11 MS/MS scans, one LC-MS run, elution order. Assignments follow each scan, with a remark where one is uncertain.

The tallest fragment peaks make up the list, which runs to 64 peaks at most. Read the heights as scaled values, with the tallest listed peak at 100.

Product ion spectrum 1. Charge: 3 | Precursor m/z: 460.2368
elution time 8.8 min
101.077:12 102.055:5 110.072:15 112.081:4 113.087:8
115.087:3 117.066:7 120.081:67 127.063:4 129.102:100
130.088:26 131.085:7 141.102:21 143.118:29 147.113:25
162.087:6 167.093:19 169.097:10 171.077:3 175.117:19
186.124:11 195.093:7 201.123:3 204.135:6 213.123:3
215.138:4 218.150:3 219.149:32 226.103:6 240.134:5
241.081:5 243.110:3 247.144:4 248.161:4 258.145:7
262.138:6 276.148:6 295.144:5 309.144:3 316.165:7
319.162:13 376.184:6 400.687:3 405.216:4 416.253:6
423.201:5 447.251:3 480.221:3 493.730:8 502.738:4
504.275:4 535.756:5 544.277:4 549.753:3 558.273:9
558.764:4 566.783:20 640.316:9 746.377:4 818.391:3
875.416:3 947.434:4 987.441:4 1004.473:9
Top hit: VFKEENQK[+57.0215]GDK
Chance of being right: 0.40
Other contenders: VFKEENQKGD[+57.0215]K [0.20]; VFKEE[+57.0215]NQKGDK [0.05]; something else [0.35]
Positional isomers that this scan does not fully resolve.
Neutral mass: 1377.689 Da
Identified fragments under the best match:
  102.055 E immonium
  120.081 F immonium
  129.102 y1-18
  130.088 y1-17
  147.113 y1
  219.149 a2
  247.144 b2
  262.138 y2
  319.162 y3
  493.730 y8-18(2+)
  502.738 y8(2+)
  504.275 b4
  558.273 y9-17(2+)
  566.783 y9(2+)
  640.316 y10(2+)
  746.377 y6
  875.416 b7
  987.441 y8-17
  1004.473 y8

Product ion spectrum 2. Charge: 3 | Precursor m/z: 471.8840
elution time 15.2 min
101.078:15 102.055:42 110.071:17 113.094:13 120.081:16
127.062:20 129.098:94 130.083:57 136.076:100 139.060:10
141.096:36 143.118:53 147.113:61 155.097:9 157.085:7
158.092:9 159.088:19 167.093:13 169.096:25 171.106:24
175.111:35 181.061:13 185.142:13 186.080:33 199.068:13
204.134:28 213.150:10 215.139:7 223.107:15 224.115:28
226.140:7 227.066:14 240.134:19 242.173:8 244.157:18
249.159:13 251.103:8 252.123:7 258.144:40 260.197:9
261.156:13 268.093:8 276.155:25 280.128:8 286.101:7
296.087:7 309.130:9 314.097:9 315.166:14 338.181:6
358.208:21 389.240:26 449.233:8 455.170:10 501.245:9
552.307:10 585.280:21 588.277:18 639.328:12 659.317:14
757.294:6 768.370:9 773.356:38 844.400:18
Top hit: EDSE[+57.0215]KESYLEK
Chance of being right: 0.40
Other contenders: EDSEK[+57.0215]ESYLEK [0.30]; EDSEKE[+57.0215]SYLEK [0.05]; something else [0.25]
Positional isomers that this scan does not fully resolve.
Neutral mass: 1412.630 Da
Identified fragments under the best match:
  102.055 a1
  136.076 Y immonium
  147.113 y1
  227.066 b2-18
  258.144 y2-18
  276.155 y2
  314.097 b3-18
  389.240 y3
  552.307 y4
  585.280 y9(2+)
  639.328 y5
  757.294 b6-18
  768.370 y6

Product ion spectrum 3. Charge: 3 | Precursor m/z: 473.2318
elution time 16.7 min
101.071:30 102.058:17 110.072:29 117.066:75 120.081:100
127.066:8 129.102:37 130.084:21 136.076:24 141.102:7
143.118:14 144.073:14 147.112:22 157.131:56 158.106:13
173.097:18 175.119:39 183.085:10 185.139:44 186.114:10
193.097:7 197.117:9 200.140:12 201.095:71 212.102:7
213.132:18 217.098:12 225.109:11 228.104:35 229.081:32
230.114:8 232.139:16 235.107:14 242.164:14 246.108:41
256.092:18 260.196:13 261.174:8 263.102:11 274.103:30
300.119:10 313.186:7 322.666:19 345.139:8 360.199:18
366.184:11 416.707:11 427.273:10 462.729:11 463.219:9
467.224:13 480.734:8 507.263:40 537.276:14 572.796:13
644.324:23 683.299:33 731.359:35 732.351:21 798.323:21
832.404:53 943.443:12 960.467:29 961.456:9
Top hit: [+57.0215]-SEAIQTSHFQGR
Chance of being right: 0.65
Other contenders: SE[+57.0215]AIQTSHFQGR [0.10]; something else [0.25]
Positional isomers that this scan does not fully resolve.
Neutral mass: 1416.674 Da
Identified fragments under the best match:
  101.071 Q immonium
  110.072 H immonium
  117.066 a1
  120.081 F immonium
  175.119 y1
  212.102 int QT-18
  230.114 int QT
  232.139 y2
  246.108 a2
  256.092 b2-18
  274.103 b2
  313.186 int AIQ
  322.666 y5(2+)
  345.139 b3
  360.199 y3
  366.184 y6(2+)
  416.707 y7(2+)
  467.224 precursor-18(3+)
  480.734 y8(2+)
  507.263 y4
  537.276 y9(2+)
  572.796 y10(2+)
  644.324 y5
  731.359 y6
  832.404 y7
  943.443 y8-17
  960.467 y8

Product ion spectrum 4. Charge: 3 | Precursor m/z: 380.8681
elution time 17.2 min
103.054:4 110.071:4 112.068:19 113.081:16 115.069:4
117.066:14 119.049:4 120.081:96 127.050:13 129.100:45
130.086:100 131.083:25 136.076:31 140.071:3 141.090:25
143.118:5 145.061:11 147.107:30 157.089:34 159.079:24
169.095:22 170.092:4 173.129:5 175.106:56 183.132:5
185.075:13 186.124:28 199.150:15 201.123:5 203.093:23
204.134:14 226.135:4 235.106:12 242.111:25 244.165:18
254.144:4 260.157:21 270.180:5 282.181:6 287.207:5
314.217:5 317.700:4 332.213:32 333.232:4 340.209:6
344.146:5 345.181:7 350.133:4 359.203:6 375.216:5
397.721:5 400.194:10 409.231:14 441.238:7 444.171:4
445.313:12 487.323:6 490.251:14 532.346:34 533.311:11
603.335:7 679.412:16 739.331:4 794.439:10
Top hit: TTGSDFSLK[+57.0215]K
Chance of being right: 0.50
Other contenders: TTGSDFSLKK[+57.0215] [0.25]; something else [0.25]
Positional isomers that this scan does not fully resolve.
Neutral mass: 1139.582 Da
Identified fragments under the best match:
  120.081 F immonium
  129.100 y1-18
  130.086 y1-17
  175.106 a2
  242.111 b3-18
  314.217 y2-18
  340.209 y5(2+)
  350.133 int SDF
  397.721 y6(2+)
  441.238 y7(2+)
  444.171 b5-18
  445.313 y3
  532.346 y4
  679.412 y5
  794.439 y6

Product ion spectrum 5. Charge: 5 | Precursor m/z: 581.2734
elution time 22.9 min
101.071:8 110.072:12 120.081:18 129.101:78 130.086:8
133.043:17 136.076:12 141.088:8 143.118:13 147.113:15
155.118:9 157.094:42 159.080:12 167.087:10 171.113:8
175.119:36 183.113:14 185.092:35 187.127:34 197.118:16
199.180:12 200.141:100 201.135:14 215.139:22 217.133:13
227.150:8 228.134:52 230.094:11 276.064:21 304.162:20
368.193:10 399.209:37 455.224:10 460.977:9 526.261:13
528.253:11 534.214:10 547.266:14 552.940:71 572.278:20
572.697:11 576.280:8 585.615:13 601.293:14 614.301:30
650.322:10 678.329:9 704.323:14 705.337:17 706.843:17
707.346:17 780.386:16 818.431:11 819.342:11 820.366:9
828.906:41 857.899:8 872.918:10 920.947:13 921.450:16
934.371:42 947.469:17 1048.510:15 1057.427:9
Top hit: [+57.0215]-VASASAGSC[+57.0215]DVPSPFNHRPGSHLDSHR
Chance of being right: 0.40
Other contenders: something else [0.60]
Neutral mass: 2901.331 Da
Identified fragments:
  110.072 H immonium
  120.081 F immonium
  129.101 a1
  133.043 C(cam) immonium
  175.119 y1
  185.092 int PS
  200.141 a2
  228.134 b2
  276.064 int C[+57.0215]D
  368.193 b4-18
  399.209 y3
  455.224 b5-18
  526.261 b6-18
  552.940 y14(3+)
  601.293 b7
  614.301 y16(3+)
  706.843 y12(2+)
  707.346 y12(2+) iso1
  780.386 y13(2+)
  828.906 y14(2+)
  920.947 y16(2+)
  921.450 y16(2+) iso1

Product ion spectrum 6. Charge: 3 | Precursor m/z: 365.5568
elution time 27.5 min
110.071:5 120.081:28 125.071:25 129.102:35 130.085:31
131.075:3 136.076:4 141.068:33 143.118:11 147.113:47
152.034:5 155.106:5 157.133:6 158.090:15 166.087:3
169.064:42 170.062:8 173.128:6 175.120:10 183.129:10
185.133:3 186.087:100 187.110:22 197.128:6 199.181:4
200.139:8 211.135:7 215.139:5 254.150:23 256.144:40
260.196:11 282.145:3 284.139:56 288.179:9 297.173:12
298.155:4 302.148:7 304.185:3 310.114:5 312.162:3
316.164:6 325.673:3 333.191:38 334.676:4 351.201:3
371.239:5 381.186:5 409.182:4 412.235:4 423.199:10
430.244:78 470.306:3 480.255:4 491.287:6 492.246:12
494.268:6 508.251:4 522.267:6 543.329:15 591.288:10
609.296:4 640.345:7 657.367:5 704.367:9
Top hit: LDH[+57.0215]VVTIIK
Chance of being right: 0.30
Other contenders: something else [0.70]
Neutral mass: 1093.649 Da
Identified fragments:
  110.071 H immonium
  129.102 y1-18
  130.085 y1-17
  147.113 y1
  260.196 y2
  423.199 b3
  491.287 y8(2+)
  494.268 a4
  522.267 b4
  704.367 b6-18

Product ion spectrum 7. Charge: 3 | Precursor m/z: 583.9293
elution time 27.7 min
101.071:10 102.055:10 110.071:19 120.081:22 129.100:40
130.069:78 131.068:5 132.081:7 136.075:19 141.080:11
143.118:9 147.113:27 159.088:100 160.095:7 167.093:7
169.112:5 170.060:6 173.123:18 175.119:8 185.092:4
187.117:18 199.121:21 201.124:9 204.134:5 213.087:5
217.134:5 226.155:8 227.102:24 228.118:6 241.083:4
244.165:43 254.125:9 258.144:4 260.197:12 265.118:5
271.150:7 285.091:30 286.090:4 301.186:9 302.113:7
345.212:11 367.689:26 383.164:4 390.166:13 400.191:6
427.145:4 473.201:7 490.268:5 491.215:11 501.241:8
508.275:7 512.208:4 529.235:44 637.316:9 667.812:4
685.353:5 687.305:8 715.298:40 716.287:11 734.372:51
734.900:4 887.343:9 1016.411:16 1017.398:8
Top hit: NREEE[+57.0215]WDPEYTPK
Chance of being right: 0.90
Calculated mass: 1748.7642 Da; Source protein: Thyroid hormone receptor-associated protein 3 (THRAP3, Q9Y2W1); Neutral mass: 1748.766 Da
Identified fragments:
  102.055 E immonium
  129.100 y1-18
  136.075 Y immonium
  147.113 y1
  226.155 y2-18
  244.165 y2
  254.125 b2-17
  265.118 b4(2+)
  271.150 b2
  345.212 y3
  367.689 y6(2+)
  383.164 b3-17
  390.166 int PEY
  400.191 b3
  490.268 y4-18
  491.215 int PEYT
  501.241 a4
  508.275 y4
  512.208 b4-17
  529.235 b4
  637.316 y5
  687.305 a5
  715.298 b5
  734.372 y6
  1016.411 b7

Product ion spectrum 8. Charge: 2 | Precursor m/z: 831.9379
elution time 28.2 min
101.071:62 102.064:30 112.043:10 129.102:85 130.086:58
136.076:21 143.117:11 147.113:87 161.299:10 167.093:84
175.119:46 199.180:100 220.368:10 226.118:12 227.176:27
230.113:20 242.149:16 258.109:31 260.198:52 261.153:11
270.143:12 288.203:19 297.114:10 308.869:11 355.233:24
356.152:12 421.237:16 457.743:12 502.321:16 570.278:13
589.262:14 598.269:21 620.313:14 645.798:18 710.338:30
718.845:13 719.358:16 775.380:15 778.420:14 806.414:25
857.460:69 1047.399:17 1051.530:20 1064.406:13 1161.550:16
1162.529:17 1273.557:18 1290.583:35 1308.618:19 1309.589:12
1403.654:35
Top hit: LIQEQH[+57.0215]PEEELIK
Chance of being right: 0.75
Other contenders: something else [0.25]
Neutral mass: 1661.861 Da
Identified fragments:
  101.071 Q immonium
  129.102 y1-18
  130.086 y1-17
  147.113 y1
  199.180 a2
  227.176 b2
  230.113 int QE-28
  242.149 int IQ
  258.109 int QE
  260.198 y2
  355.233 b3
  502.321 y4
  598.269 int PEEEL
  645.798 b10(2+)
  710.338 y11-17(2+)
  718.845 y11(2+)
  778.420 a6
  806.414 b6
  857.460 y7
  1051.530 y8
  1161.550 b9
  1273.557 b10-17
  1290.583 b10
  1308.618 y10
  1403.654 b11

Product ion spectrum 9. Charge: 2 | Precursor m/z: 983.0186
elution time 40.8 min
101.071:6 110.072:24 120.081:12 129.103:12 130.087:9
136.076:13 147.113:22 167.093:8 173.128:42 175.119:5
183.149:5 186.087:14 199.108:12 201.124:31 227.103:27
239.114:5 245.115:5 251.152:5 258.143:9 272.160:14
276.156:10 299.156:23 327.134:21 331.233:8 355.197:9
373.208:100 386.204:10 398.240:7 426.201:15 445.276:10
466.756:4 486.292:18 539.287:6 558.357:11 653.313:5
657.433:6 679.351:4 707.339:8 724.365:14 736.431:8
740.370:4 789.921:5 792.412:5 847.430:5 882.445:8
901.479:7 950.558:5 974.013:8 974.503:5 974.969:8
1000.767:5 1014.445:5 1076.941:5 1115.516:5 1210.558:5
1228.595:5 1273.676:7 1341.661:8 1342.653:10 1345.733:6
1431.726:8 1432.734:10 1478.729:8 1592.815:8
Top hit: SLANFSAGEHTILHLPEK selected as M+1
Chance of being right: 0.99
Calculated mass: 1963.0163 Da; Source protein: Focadhesin (FOCAD, Q5VW36); Neutral mass: 1964.023 Da (M+1 peak)
Identified fragments:
  110.072 H immonium
  120.081 F immonium
  129.103 y1-18
  130.087 y1-17
  147.113 y1
  173.128 a2
  186.087 int AN
  199.108 int PE-28
  201.124 b2
  227.103 int PE
  239.114 int HT
  251.152 int LH
  258.143 y2-18
  272.160 b3
  276.156 y2
  355.197 y3-18
  373.208 y3
  386.204 b4
  486.292 y4
  736.431 y6
  789.921 y14(2+)
  882.445 y16(2+)
  950.558 y8
  974.013 precursor-17(2+)
  1014.445 b10
  1115.516 b11
  1228.595 b12
  1273.676 y11
  1341.661 b13
  1342.653 b13 iso1
  1478.729 b14

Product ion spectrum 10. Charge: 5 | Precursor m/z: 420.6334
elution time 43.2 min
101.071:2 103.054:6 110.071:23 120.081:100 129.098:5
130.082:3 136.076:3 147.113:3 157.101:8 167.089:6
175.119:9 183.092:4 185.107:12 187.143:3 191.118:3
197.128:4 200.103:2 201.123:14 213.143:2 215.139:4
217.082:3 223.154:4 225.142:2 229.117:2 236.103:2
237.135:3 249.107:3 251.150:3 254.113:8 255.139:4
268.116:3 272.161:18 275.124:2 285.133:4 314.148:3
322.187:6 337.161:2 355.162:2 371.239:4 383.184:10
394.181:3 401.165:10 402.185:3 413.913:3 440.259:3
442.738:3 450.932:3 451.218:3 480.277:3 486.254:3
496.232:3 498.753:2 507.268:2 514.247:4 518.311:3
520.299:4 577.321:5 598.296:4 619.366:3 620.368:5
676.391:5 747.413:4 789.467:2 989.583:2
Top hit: SPSELFAQHIVTIVHH[+57.0215]VK
Chance of being right: 0.70
Other contenders: something else [0.30]
Neutral mass: 2098.131 Da
Identified fragments:
  101.071 Q immonium
  110.071 H immonium
  120.081 F immonium
  147.113 y1
  187.143 int TI-28
  197.128 int TI-18
  200.103 int AQ
  201.123 int VT
  215.139 int TI
  217.082 int SE
  223.154 int HI-28
  237.135 int VH
  251.150 int HI
  254.113 b3-18
  337.161 int AQH
  401.165 b4
  413.913 y10(3+)
  440.259 y3
  480.277 y12(3+)
  486.254 a5
  496.232 b5-18
  514.247 b5
  577.321 y4
  620.368 y10(2+)
  676.391 y5
  789.467 y6
  989.583 y8

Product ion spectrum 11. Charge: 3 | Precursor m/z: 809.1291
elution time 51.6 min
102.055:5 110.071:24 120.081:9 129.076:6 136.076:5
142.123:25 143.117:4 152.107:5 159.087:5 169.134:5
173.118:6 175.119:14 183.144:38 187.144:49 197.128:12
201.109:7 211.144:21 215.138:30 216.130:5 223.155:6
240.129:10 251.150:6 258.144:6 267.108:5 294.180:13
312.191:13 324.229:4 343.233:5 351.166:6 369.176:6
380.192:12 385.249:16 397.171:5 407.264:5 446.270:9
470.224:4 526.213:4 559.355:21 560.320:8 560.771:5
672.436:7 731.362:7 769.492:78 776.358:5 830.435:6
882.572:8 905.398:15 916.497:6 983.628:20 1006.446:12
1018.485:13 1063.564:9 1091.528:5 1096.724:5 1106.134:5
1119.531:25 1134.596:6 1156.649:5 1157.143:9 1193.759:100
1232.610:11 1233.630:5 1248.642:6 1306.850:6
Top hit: ITEN[-17.0265]GLEIEHIPITLPIIASLR
Chance of being right: 0.65
Other contenders: something else [0.35]
Neutral mass: 2424.365 Da
Identified fragments:
  102.055 E immonium
  110.071 H immonium
  175.119 y1
  187.144 a2
  197.128 b2-18
  211.144 int IP
  215.138 b2
  223.155 int HI-28
  251.150 int HI
  267.108 int EH
  294.180 int PIT-18
  312.191 int PIT
  324.229 int IPI
  380.192 int IEH
  385.249 y7(2+)
  397.171 int EN[-17.0265]GL
  446.270 y4
  559.355 y5
  672.436 y6
  769.492 y7
  882.572 y8
  983.628 y9
  1091.528 a10
  1096.724 y10
  1106.134 y20(2+)
  1119.531 b10
  1156.649 y21(2+)
  1157.143 y21(2+) iso1
  1193.759 y11
  1232.610 b11
  1306.850 y12

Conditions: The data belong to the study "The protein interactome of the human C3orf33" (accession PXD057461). The sample under study is from Homo sapiens. The sample: strain: U2OS; material: cells; genotype: stable expression of 3xFlag-tagged C3orf33; treatment: anti-Flag affinity purification; medium: DMEM high glucose with 10% FBS; extract: anti-Flag bead eluate (3xFlag peptide competition). The peptides come from proteins digested with trypsin. Instrument used: Q Exactive.